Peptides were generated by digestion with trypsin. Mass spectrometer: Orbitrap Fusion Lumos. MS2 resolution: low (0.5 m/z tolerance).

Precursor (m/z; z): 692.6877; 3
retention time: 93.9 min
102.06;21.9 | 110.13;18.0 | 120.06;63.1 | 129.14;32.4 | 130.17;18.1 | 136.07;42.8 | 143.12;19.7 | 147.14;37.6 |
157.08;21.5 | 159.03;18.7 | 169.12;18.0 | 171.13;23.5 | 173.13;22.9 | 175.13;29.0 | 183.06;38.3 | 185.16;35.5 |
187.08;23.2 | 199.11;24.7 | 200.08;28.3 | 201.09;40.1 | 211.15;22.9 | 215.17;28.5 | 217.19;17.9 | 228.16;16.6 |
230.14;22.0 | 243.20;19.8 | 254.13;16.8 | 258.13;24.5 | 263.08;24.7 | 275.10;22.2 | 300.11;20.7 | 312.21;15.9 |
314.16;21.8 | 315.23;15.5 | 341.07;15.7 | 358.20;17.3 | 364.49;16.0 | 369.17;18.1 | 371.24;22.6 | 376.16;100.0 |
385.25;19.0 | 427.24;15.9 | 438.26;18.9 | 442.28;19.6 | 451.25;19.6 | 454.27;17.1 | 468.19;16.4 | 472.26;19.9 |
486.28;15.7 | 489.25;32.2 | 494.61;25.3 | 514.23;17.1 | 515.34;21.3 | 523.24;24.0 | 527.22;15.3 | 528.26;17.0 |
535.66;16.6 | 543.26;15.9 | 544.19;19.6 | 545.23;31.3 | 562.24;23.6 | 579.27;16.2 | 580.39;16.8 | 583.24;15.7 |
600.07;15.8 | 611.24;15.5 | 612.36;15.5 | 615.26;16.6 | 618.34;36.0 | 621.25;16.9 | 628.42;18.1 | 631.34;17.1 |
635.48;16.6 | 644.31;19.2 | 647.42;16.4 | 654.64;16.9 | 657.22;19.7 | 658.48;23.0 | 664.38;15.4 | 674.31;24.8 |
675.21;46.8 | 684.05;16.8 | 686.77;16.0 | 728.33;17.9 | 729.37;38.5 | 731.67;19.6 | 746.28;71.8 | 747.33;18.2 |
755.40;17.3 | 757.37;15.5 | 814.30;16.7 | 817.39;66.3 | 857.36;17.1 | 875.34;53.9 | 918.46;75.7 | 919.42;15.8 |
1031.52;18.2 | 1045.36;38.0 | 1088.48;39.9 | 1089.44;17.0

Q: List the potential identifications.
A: M[+15.9949]DLEGLAELGLTAQEITQK
Probability: 0.99

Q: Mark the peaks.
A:
a1 120.06
y1-H2O 129.14
y1 147.14
y2-NH3 258.13
b2 263.08
y2 275.10
y3-H2O 358.20
y3 376.16
y4-NH3 472.26
y4 489.25
b9++ 494.61
b10++ 523.24
b5-H2O 544.19
y10++ 545.23
b5 562.24
y5 618.34
b6 675.21
b7-H2O or y6-H2O 728.33
b7 or y6 746.28
y7 817.39
b8-H2O 857.36
b8 875.34
y8 918.46
y8 iso1 919.42
y9 1031.52
b10 1045.36
y10 1088.48
y10 iso1 1089.44

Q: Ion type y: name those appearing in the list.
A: y1, y2, y3, y4, y5, y7, y8, y9 and y10.